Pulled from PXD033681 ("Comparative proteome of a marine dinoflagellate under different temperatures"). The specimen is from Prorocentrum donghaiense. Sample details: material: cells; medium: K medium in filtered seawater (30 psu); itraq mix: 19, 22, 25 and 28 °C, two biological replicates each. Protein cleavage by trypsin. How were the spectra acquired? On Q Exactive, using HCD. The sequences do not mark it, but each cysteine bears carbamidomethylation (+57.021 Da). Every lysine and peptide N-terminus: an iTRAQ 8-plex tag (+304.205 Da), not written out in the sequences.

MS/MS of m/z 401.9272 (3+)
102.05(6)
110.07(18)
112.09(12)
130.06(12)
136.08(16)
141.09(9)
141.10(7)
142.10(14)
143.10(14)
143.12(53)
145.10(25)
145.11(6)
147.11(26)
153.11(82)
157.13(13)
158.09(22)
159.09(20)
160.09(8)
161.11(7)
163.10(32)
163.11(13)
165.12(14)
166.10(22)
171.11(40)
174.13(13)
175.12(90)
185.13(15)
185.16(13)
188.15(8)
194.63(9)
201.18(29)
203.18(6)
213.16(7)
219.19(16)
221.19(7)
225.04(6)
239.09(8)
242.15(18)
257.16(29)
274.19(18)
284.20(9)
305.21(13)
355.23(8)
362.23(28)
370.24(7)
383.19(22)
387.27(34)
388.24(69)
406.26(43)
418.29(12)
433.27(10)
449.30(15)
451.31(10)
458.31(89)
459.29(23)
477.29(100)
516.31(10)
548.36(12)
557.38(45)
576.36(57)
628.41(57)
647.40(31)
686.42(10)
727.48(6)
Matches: {"TAVAVALVR": "almost certain"}
Modified residues: only the fixed ones | Molecular formula: C47[13C]7H98N15[15N]O14 | Theoretical neutral mass: 1202.7654 Da | Precursor mass error: -4.6 ppm | Bond coverage: 8 of 8 | Stretches of unproven order: none
Fragment annotation: y1 +R (175.12), y2 +V (274.19), y3 +L (387.27), y4 +A (458.31), y5 +V (557.38), y6 +A (628.41), y7 +V (727.48), b1 +T (406.26), b2 +A (477.29), b3 +V (576.36), b4 +A (647.40), y1-NH3 (158.09), y2-NH3 (257.16), y3-NH3 (370.24), b2-H2O (459.29), a2 (449.30), a3 (548.36), internal AV-CO (143.12), internal AL-CO (157.13), internal AV (171.11), internal AL (185.13), internal LV-CO (185.16), internal LV (213.16), internal AVA (242.15), internal VAL (284.20), internal AVAL (355.23), imm(R-NH3) (112.09), tag ion (305.21)